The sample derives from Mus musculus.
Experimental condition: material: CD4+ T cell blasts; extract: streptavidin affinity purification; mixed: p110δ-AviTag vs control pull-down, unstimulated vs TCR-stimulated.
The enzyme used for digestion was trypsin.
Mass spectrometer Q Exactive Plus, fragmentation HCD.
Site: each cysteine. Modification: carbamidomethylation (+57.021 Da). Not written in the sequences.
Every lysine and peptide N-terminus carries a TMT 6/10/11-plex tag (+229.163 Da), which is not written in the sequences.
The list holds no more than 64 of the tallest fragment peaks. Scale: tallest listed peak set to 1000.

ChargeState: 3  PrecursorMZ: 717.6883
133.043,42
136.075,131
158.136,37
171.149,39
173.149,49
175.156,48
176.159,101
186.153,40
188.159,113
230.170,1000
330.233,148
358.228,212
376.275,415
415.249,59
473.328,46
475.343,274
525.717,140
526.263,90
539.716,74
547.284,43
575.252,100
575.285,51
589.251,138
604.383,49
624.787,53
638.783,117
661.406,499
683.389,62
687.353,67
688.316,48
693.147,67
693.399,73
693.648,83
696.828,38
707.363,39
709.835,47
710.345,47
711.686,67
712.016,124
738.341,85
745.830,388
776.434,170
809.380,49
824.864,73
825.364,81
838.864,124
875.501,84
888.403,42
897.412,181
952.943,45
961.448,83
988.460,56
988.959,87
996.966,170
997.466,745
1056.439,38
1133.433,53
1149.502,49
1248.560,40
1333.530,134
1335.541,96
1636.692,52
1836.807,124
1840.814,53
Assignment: no confident match